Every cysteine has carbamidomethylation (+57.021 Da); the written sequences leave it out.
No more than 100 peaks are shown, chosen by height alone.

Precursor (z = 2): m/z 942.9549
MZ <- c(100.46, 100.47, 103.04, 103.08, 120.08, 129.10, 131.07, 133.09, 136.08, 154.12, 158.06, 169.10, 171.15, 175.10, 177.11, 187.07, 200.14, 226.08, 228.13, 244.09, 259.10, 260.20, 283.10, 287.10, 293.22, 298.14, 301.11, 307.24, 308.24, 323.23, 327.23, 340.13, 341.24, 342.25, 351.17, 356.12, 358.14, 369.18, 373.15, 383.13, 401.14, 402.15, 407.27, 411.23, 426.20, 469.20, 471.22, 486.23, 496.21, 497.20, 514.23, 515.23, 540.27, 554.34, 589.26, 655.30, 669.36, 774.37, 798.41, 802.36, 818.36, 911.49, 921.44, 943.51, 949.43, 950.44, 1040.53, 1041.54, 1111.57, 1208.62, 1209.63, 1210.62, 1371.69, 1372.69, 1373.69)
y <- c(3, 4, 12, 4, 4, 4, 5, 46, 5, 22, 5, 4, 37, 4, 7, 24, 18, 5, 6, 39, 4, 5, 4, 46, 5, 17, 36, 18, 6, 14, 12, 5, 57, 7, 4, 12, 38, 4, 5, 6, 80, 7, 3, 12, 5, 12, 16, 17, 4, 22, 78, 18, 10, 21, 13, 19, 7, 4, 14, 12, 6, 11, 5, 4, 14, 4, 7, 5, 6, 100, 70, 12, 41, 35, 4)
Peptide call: [Carbamyl]-GGENIYPAELEDFFLK, probability 80%
Peak identities: immonium F 120.08 | y1-H2O 129.10 | immonium Y 136.08 | b2 158.06 | internal PA 169.10 | internal GE 187.07 | internal NI-CO 200.14 | internal EN-H2O 226.08 | internal NI 228.13 | internal EN 244.09 | a3 259.10 | y2 260.20 | internal GEN-H2O 283.10 | b3 287.10 | internal PAE 298.14 | internal GEN 301.11 | a4 373.15 | b4-H2O 383.13 | b4 401.14 | b4 isotope 402.15 | y3 407.27 | internal PAEL 411.23 | a5 486.23 | b5-H2O 496.21 | b5-NH3 497.20 | b5 514.23 | b5 isotope 515.23 | internal PAELE 540.27 | y4 554.34 | internal PAELED 655.30 | y5 669.36 | y6 798.41 | y7 911.49 | y8 1040.53 | y8 isotope 1041.54 | y9 1111.57 | y10 1208.62 | y10 isotope 1209.63 | y10 2nd isotope 1210.62 | y11 1371.69 | y11 isotope 1372.69 | y11 2nd isotope 1373.69

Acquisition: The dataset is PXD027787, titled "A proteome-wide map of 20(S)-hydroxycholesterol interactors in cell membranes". The sample was taken from Mus musculus. Sample conditions: strain: NIH3T3; material: cell lysate; extract: biotinylated 20(S)-hydroxycholesterol probe pulldown. Digestion: trypsin. Spectra were acquired by HCD fragmentation.